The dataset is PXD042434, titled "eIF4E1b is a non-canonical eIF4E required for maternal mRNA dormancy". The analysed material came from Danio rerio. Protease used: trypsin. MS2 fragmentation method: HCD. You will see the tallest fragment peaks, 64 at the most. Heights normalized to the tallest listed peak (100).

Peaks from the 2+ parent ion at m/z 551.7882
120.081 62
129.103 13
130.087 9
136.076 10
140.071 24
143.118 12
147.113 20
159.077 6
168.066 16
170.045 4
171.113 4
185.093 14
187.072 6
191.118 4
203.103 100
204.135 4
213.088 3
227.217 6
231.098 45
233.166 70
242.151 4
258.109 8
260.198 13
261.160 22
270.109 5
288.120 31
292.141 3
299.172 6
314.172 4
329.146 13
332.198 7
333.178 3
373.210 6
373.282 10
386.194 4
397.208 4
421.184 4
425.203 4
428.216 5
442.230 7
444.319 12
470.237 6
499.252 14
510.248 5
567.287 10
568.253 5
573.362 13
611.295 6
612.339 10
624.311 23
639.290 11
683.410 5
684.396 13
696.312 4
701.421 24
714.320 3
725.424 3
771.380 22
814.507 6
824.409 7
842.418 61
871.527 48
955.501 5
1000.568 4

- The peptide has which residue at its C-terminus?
  It is lysine (K).

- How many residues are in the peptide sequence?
  10 amino acid residues.

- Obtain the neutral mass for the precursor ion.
  Take the m/z, subtract 1.00728, multiply what remains by 2, and you get 1101.562 Da.

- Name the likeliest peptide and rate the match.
  FIAFGPHEGK
Confidence: very strong, 99%

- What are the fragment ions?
  147.113 -> y1+, 204.135 -> y2+, 333.178 -> y3+, 470.237 -> y4+, 567.287 -> y5+, 624.311 -> y6+, 771.380 -> y7+, 386.194 -> y7++, 842.418 -> y8+, 955.501 -> y9+, 261.160 -> b2+, 332.198 -> b3+, 129.103 -> y1-H2O+, 130.087 -> y1-NH3+, 824.409 -> y8-H2O+, 233.166 -> a2+, 292.141 -> internal GPH, 421.184 -> internal GPHE, 120.081 -> Imm-F